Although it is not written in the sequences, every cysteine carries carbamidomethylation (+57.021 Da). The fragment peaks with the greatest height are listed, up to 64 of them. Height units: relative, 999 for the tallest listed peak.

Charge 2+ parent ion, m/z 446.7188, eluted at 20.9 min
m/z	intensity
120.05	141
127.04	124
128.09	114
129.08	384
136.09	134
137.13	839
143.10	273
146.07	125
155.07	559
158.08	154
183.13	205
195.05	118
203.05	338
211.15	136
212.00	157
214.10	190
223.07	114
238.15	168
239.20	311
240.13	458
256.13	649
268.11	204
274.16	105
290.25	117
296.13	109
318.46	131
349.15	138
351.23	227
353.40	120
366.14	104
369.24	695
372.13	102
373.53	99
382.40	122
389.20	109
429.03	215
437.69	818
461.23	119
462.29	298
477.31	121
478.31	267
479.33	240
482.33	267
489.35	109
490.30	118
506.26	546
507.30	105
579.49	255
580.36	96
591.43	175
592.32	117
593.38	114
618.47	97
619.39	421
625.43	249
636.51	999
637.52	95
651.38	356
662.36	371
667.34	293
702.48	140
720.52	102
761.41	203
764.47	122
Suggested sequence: MVSADAYK(+8.01) - favoured
Identified fragments:
y1-H2O	137.13
p-H2O++	437.69
y1	155.07
y6	662.36
a2	203.05
y7	761.41
immonium Y	136.09
a3	290.25
y3 or b4	389.20

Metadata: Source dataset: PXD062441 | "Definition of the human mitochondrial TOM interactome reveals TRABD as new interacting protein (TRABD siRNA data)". The origin of the sample is Homo sapiens. The sample: strain: HEK293 Flp-In T-REx; material: whole cell lysate; medium: SILAC DMEM high glucose with 10% dialyzed FBS; time: 72 h after siRNA transfection; silac mix: TRABD siRNA versus non-targeting siRNA. Protease: trypsin. MS instrument: Orbitrap Ascend | fragmentation: HCD. Low-resolution MS/MS; allow 0.5 m/z on fragment masses.